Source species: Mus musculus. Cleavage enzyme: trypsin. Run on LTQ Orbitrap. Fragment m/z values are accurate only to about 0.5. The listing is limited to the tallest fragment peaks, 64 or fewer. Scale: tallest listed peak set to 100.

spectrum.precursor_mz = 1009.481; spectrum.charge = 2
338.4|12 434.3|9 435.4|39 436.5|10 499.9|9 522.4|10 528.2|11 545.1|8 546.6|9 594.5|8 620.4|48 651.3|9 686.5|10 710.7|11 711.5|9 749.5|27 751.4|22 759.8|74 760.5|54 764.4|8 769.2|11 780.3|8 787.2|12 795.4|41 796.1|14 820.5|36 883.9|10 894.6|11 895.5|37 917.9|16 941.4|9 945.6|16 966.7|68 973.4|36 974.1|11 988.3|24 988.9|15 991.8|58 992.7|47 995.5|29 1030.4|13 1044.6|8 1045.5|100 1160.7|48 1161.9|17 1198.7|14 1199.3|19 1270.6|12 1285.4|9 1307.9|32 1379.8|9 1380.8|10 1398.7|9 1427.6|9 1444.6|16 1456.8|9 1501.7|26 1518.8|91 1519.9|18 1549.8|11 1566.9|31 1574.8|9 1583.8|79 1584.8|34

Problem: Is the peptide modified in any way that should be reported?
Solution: Yes, this peptide has a heavy SILAC label on K20.

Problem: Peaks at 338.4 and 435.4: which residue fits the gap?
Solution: Observed 97.0, residue mass 97.1, matched to proline (P).

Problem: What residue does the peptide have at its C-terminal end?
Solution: Lysine [K].

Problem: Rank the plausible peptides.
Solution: LAEDAPNFDGPAAEGQPGQK[+6.0201]
P(correct): 99%

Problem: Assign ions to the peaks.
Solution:
m/z 338.4: y3
m/z 435.4: y4
m/z 436.5: y4 iso1
m/z 620.4: y6
m/z 749.5: y7
m/z 759.8: y15(2+)
m/z 795.4: y16(2+)
m/z 820.5: y8
m/z 945.6: a9
m/z 973.4: b9
m/z 1030.4: b10
m/z 1045.5: y11
m/z 1160.7: y12
m/z 1198.7: b12
m/z 1307.9: y13
m/z 1380.8: b14-18
m/z 1398.7: b14
m/z 1518.8: y15
m/z 1519.9: y15 iso1
m/z 1583.8: b16
m/z 1584.8: b16 iso1

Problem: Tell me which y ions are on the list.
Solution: y3, y4, y6, y7, y8, y11, y12, y13, y15 and y16.

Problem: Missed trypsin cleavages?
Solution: Missed cleavages: none.